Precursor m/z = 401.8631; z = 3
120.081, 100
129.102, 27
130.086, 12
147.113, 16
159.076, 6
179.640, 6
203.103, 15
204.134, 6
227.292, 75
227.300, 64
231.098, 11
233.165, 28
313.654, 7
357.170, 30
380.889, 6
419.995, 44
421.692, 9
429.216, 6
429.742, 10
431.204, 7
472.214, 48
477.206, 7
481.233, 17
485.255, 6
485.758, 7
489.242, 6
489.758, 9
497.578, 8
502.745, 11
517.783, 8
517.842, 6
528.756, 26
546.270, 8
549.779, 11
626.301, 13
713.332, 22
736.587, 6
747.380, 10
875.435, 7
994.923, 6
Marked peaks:
- 489.242: y4
- 626.301: y5 +H
- 313.654: y5^2
- 713.332: y6 +S
- 357.170: y6^2
- 421.692: y7^2 +E
- 472.214: y8^2 +T
- 528.756: y9^2 +L
- 233.165: a2
- 120.081: Imm-F
Peptide call: FLTESHDRQA [99%]
Elemental formula: C51H78N16O18; Monoisotopic mass: 1202.5680 Da; Precursor mass error: -0.4 ppm; Share of listed intensity explained: 40%; Backbone bonds with an ion: 6 of 9; Protein match: Serine protease HTRA1 (HTRA1, Q92743); Location: 363-372; Taxon: Homo sapiens; Observed mass: 1202.567 Da; Cleavage: one end was not made by the enzyme

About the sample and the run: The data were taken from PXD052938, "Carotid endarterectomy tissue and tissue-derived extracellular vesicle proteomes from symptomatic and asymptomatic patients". organism=Homo sapiens. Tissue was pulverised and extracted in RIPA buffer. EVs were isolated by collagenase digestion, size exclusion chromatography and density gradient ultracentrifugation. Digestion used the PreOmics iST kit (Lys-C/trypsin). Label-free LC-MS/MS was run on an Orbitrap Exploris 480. Proteolytic enzyme: trypsin. MS2 spectra: HCD, acquired on Orbitrap Exploris 480.